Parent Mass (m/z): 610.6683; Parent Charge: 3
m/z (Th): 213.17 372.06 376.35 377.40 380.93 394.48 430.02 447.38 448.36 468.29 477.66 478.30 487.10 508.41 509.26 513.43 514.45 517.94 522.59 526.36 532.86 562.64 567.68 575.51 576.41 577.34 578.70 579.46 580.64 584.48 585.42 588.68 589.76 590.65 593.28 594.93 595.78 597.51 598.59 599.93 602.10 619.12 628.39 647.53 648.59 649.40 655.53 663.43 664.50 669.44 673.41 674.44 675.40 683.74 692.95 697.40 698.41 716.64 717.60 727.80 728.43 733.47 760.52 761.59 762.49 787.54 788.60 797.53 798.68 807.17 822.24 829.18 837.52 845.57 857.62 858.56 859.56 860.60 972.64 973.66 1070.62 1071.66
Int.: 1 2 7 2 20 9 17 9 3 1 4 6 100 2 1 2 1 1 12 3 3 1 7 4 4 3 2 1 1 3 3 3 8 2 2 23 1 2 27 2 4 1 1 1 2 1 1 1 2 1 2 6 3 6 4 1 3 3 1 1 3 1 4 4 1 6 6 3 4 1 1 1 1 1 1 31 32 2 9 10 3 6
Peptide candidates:
#1 [+229.1629]-SVEEIAPDPSEAK[+229.1629] 99%
Modified residues: a TMT 6/10/11-plex tag on the N-terminus and a TMT 6/10/11-plex tag on K13; Molecular formula: C74[13C]8H134N16[15N]2O28; Cleavages seen: 8 of 12; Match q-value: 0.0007
Annotation: 487.10 (y7^2); 858.56 (b6); 380.93 (y5^2); 430.02 (b6^2); 522.59 (y8^2); 394.48 (b5^2); 447.38 (y2); 972.64 (y7); 376.35 (y1); 787.54 (b5); 674.44 (b4); 760.52 (y5); 576.41 (y3); 575.51 (b9-H2O^2); 1070.62 (b8); 584.48 (b9^2); 448.36 (y2 13C); 675.40 (b4 13C); 377.40 (y1 13C)

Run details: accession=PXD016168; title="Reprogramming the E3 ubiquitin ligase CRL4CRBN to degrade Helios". Origin (species): Homo sapiens. Experimental condition: run type: fraction series; strain: Jurkat; material: cells; health: T-cell acute lymphoblastic leukemia cell line; time: 4 hours; tmt channels: vehicle (DMSO) x3, ALV1 1 µM, ALV2 1 µM; fraction: 18. Protease: trypsin. Setup: Orbitrap Fusion Lumos, CID. Expect fragment mass errors of up to 0.5 m/z.